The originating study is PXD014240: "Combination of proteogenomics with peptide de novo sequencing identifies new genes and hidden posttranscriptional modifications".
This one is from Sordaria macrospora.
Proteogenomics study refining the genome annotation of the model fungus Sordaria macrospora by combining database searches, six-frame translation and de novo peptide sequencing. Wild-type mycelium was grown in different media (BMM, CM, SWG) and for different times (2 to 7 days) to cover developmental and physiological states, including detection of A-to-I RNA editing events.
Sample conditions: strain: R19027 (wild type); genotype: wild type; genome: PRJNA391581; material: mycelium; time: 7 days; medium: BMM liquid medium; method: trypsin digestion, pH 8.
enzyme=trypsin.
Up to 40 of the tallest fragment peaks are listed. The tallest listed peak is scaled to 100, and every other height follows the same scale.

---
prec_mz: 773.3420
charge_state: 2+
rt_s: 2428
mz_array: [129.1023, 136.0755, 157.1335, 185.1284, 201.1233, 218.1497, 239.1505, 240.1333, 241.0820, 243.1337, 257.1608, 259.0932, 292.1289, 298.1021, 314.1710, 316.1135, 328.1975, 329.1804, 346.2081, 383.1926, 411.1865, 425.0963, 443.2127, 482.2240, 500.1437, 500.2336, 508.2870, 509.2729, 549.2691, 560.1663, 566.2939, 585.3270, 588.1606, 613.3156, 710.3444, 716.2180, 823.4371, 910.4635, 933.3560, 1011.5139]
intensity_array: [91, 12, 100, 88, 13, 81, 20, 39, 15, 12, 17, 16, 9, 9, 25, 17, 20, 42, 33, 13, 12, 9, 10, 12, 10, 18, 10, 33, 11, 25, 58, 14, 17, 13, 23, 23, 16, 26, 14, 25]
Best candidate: ALEEGLSEC(triox)GYQKA
Estimated probability: 0.85
Competing matches: none close
Formula: C63H100N16O27S; Monoisotopic mass: 1544.6665 Da; Precursor error: +1.9 ppm; Protein match: alanine--glyoxylate transaminase (SMACR_02504, A0A8S8ZFM6); Position in protein: 434-447; Protein's organism: Sordaria macrospora; Precursor neutral mass: 1544.669 Da
Peak identities: immonium Y = 136.0755, a2 = 157.1335, b2 = 185.1284, y2-NH3 = 201.1233, y2 = 218.1497, int. EE-H2O = 241.0820, int. LE = 243.1337, int. QK = 257.1608, int. EE = 259.0932, int. YQ = 292.1289, int. EEG-H2O = 298.1021, b3 = 314.1710, int. EEG = 316.1135, y3-H2O = 328.1975, y3-NH3 = 329.1804, y3 = 346.2081, int. SEC(triox)G = 425.0963, b4 = 443.2127, b5-H2O = 482.2240, int. C(triox)GYQ = 500.1437, b5 = 500.2336, y4 = 509.2729, y5-NH3 = 549.2691, y5 = 566.2939, a6 = 585.3270, b6 = 613.3156, y8 = 933.3560